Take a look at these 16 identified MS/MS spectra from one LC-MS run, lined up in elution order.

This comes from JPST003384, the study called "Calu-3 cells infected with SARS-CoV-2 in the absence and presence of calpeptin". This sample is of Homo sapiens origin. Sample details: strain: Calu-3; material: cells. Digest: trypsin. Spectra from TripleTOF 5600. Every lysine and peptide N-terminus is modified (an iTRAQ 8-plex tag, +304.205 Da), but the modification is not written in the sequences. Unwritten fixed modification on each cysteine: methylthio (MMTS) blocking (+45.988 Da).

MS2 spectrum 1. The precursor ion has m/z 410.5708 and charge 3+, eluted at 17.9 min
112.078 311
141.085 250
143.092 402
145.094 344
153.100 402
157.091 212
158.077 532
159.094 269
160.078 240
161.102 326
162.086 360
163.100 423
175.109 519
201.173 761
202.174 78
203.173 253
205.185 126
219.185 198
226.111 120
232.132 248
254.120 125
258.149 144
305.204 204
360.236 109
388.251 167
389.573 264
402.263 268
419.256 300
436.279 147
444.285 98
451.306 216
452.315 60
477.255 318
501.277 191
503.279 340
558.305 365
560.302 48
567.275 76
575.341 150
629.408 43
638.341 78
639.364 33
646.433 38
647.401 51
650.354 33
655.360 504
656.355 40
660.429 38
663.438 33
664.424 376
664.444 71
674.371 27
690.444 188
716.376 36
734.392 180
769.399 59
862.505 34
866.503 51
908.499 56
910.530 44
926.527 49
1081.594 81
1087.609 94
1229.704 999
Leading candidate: NRPGPQTR, good, 90%
Peak assignments: 501.277 y4, 558.305 y5, 655.360 y6, 419.256 b1, 1229.704 p

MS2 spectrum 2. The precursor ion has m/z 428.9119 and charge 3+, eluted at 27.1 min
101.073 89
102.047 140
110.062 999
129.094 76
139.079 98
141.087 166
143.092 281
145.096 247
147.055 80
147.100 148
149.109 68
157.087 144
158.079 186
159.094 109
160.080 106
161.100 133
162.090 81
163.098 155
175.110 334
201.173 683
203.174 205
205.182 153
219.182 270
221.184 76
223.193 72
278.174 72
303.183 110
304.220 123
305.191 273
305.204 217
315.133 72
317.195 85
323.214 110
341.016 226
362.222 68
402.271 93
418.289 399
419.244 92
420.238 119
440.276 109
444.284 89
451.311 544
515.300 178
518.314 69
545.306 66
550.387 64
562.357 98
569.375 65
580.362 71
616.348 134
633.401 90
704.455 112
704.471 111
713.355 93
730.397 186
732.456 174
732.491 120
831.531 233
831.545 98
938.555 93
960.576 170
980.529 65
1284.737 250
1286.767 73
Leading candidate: IHNAELQR, good, 90%
Peak assignments: 303.183 y2, 545.306 y4, 616.348 y5, 730.397 y6, 418.289 b1, 713.355 y6-NH3, 101.073 imm(Q)

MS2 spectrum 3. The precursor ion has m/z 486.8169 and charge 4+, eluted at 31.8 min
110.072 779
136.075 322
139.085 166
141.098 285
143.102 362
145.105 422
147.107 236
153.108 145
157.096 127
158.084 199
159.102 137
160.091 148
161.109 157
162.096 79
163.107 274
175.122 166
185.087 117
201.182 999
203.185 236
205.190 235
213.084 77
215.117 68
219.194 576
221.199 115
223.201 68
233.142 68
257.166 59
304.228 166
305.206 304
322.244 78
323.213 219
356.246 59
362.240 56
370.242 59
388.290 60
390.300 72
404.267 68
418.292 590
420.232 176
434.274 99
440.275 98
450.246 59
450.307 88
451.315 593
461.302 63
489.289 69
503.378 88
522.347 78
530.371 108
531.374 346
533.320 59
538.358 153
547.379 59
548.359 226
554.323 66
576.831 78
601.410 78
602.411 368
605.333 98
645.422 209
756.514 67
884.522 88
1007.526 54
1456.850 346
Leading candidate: LLAHQKPPK, firm, 99%
Peak assignments: 451.315 y1, 548.359 y2, 645.422 y3, 323.213 y3^2, 418.292 b1, 531.374 b2, 602.411 b3, 370.242 b4^2, 434.274 b5^2, 390.300 a1, 503.378 a2, 450.246 internal LAHQ, 110.072 imm(H)

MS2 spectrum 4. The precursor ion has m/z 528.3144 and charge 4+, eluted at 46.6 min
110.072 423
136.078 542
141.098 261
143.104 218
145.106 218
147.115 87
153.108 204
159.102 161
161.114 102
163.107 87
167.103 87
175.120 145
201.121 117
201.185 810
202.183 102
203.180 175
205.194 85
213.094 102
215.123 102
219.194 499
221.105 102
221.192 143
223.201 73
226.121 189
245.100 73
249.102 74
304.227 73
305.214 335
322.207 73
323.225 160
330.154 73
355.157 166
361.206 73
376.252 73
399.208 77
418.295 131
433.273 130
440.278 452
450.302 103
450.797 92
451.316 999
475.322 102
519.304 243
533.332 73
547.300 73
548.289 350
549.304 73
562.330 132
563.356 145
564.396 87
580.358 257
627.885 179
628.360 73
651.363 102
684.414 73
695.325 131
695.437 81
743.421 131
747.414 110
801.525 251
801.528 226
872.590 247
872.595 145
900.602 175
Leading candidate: RILNVPQELYEK, firm, 99%
Peak assignments: 451.316 y1, 580.358 y2, 743.421 y3, 801.525 b4, 900.602 b5, 450.797 b5^2, 563.356 b7^2, 627.885 b8^2, 684.414 b9^2, 872.595 a5, 355.157 internal PQE, 136.078 imm(Y), 305.214 whole tag

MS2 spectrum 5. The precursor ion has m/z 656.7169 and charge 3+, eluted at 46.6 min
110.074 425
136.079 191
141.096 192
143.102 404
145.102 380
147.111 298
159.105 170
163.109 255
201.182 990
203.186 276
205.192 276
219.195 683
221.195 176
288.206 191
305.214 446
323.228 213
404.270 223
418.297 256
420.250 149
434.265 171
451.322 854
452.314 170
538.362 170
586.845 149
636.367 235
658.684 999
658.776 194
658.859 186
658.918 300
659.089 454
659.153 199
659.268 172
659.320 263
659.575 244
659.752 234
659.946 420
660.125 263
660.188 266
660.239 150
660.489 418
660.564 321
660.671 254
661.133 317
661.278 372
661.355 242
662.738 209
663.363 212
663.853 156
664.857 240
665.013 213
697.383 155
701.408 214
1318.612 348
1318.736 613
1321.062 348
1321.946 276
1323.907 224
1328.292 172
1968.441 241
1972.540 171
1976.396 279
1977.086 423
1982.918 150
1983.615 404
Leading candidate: LIRDEGLAVMDK, good, 90%
Peak assignments: 451.322 y1, 697.383 y3, 418.297 b1, 586.845 b8^2, 305.214 whole tag

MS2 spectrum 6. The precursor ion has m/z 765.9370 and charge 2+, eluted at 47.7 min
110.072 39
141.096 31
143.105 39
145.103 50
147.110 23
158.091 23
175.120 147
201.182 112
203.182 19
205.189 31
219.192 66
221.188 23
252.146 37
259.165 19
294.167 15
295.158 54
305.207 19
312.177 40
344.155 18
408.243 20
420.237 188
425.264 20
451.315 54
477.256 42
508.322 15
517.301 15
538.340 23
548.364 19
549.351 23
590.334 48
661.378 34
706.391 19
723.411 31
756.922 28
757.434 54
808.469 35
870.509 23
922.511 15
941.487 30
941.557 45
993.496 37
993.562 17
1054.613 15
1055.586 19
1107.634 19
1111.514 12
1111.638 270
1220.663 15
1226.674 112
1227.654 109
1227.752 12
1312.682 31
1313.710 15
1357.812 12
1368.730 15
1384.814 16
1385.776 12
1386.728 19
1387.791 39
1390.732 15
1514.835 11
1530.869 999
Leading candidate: DGLAFNALIHR, firm, 99%
Peak assignments: 175.120 y1, 312.177 y2, 425.264 y3, 538.340 y4, 870.509 y7, 1054.613 y9, 1111.638 y10, 420.237 b1, 477.256 b2, 590.334 b3, 661.378 b4, 922.511 b6, 158.091 y1-NH3, 294.167 y2-H2O, 408.243 y3-NH3, 706.391 y6-NH3, 756.922 p-H2O^2, 757.434 p-NH3^2, 1530.869 p, 110.072 imm(H)

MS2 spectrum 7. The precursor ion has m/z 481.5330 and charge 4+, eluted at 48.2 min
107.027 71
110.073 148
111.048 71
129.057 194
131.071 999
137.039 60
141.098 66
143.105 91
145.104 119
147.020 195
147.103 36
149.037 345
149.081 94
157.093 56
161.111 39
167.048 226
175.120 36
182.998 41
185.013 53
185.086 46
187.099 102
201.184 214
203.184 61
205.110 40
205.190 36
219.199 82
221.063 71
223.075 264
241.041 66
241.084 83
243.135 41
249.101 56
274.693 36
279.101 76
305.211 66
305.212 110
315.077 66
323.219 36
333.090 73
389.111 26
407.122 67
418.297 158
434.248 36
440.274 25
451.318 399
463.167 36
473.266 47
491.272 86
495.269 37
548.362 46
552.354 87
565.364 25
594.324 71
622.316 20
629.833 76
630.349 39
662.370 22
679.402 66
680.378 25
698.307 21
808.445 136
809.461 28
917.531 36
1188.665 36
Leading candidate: LFNEHIEALTK, firm, 99%
Peak assignments: 451.318 y1, 418.297 b1, 565.364 b2, 679.402 b3, 808.445 b4, 473.266 b5^2, 594.324 b7^2, 629.833 b8^2, 662.370 b3-NH3, 110.073 imm(H), 305.212 whole tag

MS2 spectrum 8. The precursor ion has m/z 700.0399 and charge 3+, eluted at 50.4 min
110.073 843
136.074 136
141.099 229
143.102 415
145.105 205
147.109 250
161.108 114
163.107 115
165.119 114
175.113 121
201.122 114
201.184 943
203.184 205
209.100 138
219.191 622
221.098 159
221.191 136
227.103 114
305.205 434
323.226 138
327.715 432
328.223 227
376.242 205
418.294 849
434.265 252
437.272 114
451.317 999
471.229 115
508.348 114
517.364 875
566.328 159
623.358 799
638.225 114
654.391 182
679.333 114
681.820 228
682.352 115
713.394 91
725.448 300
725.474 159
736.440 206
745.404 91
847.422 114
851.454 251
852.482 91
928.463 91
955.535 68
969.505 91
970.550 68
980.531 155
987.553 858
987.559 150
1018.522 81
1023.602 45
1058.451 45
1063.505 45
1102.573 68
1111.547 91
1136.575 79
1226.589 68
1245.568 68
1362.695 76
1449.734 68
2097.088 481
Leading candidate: IVHAFDMEDLGDK, firm, 99%
Peak assignments: 451.317 y1, 623.358 y3, 736.440 y4, 980.531 y6, 1111.547 y7, 1226.589 y8, 418.294 b1, 517.364 b2, 327.715 b3^2, 725.448 b4, 987.559 b6, 110.073 imm(H)

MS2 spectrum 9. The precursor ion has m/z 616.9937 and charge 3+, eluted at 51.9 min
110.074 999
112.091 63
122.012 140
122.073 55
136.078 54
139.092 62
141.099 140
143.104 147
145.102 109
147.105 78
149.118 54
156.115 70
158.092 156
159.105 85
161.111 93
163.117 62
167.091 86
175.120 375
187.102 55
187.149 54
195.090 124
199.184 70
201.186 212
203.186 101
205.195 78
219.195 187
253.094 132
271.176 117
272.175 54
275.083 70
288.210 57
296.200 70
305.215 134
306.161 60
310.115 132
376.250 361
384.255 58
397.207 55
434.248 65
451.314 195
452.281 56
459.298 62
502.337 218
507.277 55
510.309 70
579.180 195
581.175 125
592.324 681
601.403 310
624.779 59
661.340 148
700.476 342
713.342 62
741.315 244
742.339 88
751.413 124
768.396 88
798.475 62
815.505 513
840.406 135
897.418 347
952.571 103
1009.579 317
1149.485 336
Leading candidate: ATDCVGHDVVTLLR, firm, 99%
Peak assignments: 175.120 y1, 502.337 y4, 601.403 y5, 700.476 y6, 815.505 y7, 952.571 y8, 1009.579 y9, 376.250 b1, 592.324 b3, 741.315 b4, 840.406 b5, 897.418 b6, 1149.485 b8, 624.779 b9^2, 158.092 y1-NH3, 271.176 y2-NH3, 384.255 y3-NH3, 798.475 y7-NH3, 167.091 internal GH-CO, 195.090 internal GH, 253.094 internal HD, 310.115 internal GHD, 110.074 imm(H), 305.215 whole tag

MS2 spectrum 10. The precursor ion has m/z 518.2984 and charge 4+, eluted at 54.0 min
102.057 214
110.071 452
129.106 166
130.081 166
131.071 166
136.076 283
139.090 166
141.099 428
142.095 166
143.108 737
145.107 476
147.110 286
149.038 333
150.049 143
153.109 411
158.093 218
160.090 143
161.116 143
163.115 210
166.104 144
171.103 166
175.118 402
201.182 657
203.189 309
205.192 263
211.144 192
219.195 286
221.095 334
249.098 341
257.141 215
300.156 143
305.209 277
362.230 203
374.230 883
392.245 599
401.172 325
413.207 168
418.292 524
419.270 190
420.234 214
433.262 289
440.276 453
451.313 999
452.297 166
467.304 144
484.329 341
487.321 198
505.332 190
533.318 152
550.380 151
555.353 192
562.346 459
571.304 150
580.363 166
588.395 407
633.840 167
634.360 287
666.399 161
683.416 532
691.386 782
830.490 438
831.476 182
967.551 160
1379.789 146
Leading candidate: SLGELGLEHFQAPLVR, firm, 99%
Peak assignments: 175.118 y1, 484.329 y4, 555.353 y5, 683.416 y6, 830.490 y7, 967.551 y8, 633.840 y11^2, 1379.789 y12, 392.245 b1, 505.332 b2, 562.346 b3, 691.386 b4, 158.093 y1-NH3, 467.304 y4-NH3, 666.399 y6-NH3, 487.321 b2-H2O, 300.156 internal LGE, 110.071 imm(H)

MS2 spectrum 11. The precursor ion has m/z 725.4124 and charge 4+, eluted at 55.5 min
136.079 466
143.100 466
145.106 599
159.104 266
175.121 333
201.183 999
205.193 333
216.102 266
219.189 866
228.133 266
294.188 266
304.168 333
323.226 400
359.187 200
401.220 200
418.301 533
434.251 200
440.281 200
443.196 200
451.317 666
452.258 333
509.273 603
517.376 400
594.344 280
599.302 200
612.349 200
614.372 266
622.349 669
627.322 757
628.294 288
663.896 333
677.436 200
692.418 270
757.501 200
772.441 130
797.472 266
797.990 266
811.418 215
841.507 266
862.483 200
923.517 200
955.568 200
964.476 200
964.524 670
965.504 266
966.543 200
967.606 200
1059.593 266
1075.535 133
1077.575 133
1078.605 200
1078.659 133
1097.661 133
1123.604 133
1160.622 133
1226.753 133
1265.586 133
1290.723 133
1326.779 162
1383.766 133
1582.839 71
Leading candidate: M(ox)GLVDQLVEPLGPGLKPPEER, good, 90%
Peak assignments: 175.121 y1, 304.168 y2, 627.322 y5, 1059.593 y6, 1326.779 y9, 663.896 y9^2, 1383.766 y10, 797.472 y12^2, 452.258 b1, 509.273 b2, 622.349 b3, 964.524 b6, 1077.575 b7

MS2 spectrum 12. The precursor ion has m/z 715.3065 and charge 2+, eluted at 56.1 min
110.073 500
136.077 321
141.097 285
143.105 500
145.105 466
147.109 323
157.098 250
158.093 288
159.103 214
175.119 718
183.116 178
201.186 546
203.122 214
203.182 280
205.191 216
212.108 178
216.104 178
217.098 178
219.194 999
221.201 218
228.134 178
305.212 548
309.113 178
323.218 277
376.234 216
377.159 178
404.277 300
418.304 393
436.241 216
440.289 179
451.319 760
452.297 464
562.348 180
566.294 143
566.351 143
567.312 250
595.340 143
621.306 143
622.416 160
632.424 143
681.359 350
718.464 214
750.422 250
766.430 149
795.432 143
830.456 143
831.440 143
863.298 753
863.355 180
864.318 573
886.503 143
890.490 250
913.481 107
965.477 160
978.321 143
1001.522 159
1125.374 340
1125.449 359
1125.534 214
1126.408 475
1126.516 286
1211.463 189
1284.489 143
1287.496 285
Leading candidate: FDNLYCCR, good, 95%
Peak assignments: 175.119 y1, 863.298 y6, 978.321 y7, 567.312 b2, 681.359 b3, 158.093 y1-NH3, 136.077 imm(Y), 305.212 whole tag

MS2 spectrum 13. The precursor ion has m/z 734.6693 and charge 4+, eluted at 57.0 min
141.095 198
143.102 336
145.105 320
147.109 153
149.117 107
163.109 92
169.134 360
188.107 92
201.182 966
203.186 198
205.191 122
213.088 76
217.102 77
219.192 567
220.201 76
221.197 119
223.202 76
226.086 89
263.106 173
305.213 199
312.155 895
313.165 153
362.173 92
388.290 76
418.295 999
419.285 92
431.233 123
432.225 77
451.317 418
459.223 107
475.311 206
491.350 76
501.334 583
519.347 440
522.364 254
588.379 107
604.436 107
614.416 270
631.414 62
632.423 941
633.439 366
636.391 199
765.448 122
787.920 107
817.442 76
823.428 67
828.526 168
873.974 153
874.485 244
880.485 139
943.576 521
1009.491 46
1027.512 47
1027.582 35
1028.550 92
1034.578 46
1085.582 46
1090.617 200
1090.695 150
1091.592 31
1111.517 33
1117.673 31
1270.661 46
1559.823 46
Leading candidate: ITLPVDFVTADKFDENAK, firm, 99%
Peak assignments: 451.317 y1, 522.364 y2, 636.391 y3, 765.448 y4, 880.485 y5, 787.920 y8^2, 873.974 y10^2, 418.295 b1, 519.347 b2, 632.423 b3, 943.576 b6, 432.225 y5-NH3^2, 501.334 b2-H2O, 614.416 b3-H2O, 491.350 a2, 604.436 a3, 312.155 internal PVD, 362.173 internal VDF, 459.223 internal PVDF, 305.213 whole tag

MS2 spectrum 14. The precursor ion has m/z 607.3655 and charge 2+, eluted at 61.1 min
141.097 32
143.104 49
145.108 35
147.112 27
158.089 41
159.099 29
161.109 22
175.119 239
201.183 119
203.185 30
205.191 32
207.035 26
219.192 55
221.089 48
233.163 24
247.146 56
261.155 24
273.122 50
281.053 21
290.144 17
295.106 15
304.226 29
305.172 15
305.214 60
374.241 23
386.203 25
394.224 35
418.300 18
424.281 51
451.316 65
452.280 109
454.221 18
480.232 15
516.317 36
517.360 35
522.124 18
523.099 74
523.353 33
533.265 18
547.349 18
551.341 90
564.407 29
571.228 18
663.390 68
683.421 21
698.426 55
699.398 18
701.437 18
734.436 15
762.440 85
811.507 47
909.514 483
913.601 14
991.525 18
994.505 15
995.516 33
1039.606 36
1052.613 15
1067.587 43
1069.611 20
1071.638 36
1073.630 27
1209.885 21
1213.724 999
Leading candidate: FVFLLDR, firm, 99%
Peak assignments: 175.119 y1, 290.144 y2, 516.317 y4, 663.390 y5, 762.440 y6, 452.280 b1, 551.341 b2, 698.426 b3, 811.507 b4, 1039.606 b6, 273.122 y2-NH3, 386.203 y3-NH3, 424.281 a1, 523.353 a2, 1213.724 p, 374.241 internal FLL, 305.214 whole tag

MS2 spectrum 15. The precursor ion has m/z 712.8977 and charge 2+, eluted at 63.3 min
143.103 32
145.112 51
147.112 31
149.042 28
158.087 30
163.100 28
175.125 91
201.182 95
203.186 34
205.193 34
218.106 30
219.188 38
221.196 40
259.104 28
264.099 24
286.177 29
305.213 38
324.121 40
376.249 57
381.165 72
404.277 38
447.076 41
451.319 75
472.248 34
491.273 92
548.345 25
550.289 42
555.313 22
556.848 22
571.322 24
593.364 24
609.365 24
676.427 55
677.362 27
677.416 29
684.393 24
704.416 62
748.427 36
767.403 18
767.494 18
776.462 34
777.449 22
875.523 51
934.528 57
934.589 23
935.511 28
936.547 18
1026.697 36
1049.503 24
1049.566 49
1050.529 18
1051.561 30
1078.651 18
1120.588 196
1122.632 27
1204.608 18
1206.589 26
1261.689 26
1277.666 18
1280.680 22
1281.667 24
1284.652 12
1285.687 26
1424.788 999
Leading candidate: ADSVVVLLCR, good, 90%
Peak assignments: 324.121 y2, 550.289 y4, 748.427 y6, 934.528 y8, 1049.566 y9, 376.249 b1, 491.273 b2, 776.462 b5, 875.523 b6, 305.213 whole tag

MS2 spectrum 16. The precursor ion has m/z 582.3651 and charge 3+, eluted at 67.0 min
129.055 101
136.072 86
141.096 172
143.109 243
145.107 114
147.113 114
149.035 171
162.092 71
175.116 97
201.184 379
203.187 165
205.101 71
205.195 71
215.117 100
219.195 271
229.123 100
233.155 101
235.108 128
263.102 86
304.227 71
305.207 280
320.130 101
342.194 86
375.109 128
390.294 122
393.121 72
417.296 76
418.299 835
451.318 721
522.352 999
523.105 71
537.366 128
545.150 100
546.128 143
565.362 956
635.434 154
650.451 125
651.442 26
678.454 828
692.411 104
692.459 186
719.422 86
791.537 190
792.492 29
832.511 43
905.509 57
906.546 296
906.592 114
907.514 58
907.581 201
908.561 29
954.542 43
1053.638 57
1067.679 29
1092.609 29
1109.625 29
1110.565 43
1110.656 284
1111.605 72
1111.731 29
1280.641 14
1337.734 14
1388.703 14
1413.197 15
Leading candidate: LFLIDFGLAK, firm, 99%
Peak assignments: 451.318 y1, 522.352 y2, 635.434 y3, 692.459 y4, 954.542 y6, 418.299 b1, 565.362 b2, 678.454 b3, 791.537 b4, 906.546 b5, 1053.638 b6, 1110.656 b7, 537.366 a2, 650.451 a3, 235.108 internal DF-CO, 263.102 internal DF